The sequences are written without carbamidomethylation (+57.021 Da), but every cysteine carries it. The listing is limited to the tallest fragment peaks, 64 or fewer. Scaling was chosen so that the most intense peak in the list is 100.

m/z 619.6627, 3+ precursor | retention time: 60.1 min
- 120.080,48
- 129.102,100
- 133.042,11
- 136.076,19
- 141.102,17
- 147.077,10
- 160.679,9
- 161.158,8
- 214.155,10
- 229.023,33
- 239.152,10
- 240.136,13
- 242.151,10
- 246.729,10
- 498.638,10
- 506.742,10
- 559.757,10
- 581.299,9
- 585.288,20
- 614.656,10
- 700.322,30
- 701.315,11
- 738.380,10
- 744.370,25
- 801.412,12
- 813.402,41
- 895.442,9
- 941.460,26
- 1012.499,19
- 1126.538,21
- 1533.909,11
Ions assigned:
585.288: y4
700.322: y5 +D
813.402: y6 +I
941.460: y7 +Q
1012.499: y8 +A
1126.538: y9 +N
744.370: y12(2+) +TFL
239.152: b2-H2O
240.136: b2-NH3
120.080: b2-H2O(2+)
214.155: QI-CO internal
242.151: QI internal
133.042: imm. C(cam)
Ranking:
#1 KQITFLNAQIDRHCL (99%)
PTMs: only the fixed ones
Molecular formula: C81H133N25O23S
Monoisotopic mass: 1855.9727 Da
Precursor mass error: -3.5 ppm
Intensity explained: 48%
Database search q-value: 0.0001
From protein: Regulator of G-protein signaling 6 (RGS6, P49758)
Measured neutral mass: 1855.966 Da

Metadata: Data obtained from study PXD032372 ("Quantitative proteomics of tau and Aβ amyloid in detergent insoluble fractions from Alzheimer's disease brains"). The sample was obtained from Homo sapiens. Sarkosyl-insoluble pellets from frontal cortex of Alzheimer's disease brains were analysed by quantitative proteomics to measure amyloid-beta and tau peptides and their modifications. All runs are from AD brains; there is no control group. The sample: material: frontal cortex; clinical group: Alzheimer's disease. Digestion was done with Lys-N. Precursors were fragmented using HCD; instrument: Orbitrap Eclipse.